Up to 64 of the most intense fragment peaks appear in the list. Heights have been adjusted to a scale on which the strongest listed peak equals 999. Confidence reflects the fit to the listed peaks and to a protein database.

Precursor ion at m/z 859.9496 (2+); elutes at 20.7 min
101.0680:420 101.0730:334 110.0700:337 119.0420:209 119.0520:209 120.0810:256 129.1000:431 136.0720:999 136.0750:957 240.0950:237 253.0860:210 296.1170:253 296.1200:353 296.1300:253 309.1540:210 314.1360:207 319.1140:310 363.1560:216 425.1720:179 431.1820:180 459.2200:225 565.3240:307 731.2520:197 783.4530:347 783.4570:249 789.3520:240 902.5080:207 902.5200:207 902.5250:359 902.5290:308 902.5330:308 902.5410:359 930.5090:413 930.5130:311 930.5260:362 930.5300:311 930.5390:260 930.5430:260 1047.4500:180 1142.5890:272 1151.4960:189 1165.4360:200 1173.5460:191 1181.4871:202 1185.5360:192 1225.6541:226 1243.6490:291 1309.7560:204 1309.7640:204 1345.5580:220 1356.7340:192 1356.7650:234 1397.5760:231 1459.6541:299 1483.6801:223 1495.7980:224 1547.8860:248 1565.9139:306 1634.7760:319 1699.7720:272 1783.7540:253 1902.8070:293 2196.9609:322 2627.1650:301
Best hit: TVRNLAQFPDTITGAD
Estimated probability: 0.90
Mods: none
Molecular formula: C74H119N21O26
Share of listed intensity explained: 18%
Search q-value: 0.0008
Protein's organism: Homo sapiens
Observed mass: 1717.885 Da
Annotated peaks: 902.5250 is a8, 783.4530 is b7, 101.0730 is Imm-Q, 930.5130 is b8, 1243.6490 is b11, 1142.5890 is b10, 120.0810 is Imm-F, 789.3520 is y8, 1225.6541 is b11-H2O, 363.1560 is y4, 1356.7340 is b12, 1047.4500 is y10-NH3

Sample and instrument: Sample: Homo sapiens. Recorded for this sample: run type: fraction series; strain: IHW09061; material: HLA-homozygous B lymphoblastoid cells; medium: RPMI with 15% fetal bovine serum and sodium pyruvate; extract: HLA-DQ-bound peptides (SPVL3 antibody affinity eluate); fraction: RP-HPLC fraction 22. Which protease was used? None; the peptides were measured undigested. What were the spectra measured on? TripleTOF 5600.